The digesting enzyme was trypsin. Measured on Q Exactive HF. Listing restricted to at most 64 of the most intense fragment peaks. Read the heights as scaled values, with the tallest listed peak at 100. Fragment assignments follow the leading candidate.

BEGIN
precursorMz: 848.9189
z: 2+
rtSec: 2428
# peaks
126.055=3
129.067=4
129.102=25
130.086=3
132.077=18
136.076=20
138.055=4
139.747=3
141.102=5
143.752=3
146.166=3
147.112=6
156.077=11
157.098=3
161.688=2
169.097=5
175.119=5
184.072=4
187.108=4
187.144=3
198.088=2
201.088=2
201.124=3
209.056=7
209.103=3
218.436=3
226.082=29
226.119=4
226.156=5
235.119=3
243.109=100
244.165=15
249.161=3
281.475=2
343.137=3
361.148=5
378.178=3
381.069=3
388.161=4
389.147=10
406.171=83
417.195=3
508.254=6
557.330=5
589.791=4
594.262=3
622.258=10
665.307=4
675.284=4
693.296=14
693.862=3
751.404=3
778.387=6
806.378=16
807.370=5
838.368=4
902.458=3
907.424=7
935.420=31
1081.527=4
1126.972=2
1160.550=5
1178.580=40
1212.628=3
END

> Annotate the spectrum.
147.112: y1 | 244.165: y2 | 557.330: y5 | 751.404: y7 | 1081.527: y11 | 1178.580: y12 | 589.791: y12 2+ | 243.109: b2 | 406.171: b3 | 129.102: y1-H2O | 130.086: y1-NH3 | 226.156: y2-H2O | 226.082: b2-NH3 | 388.161: b3-H2O | 389.147: b3-NH3 | 378.178: a3 | 209.103: internal-HA | 136.076: imm Y

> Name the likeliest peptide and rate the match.
NQYIPGSGEGHALEPK
Assignment confidence: secure, 99%

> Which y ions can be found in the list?
y1, y2, y5, y7, y11 and y12.

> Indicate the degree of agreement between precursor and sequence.
+0.9 ppm, based on a calculated m/z of 848.9181.

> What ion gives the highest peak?
m/z 243.109 is identified as b2, representing the first 2 residues (NQ), charge 1+.

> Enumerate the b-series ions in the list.
b2 and b3.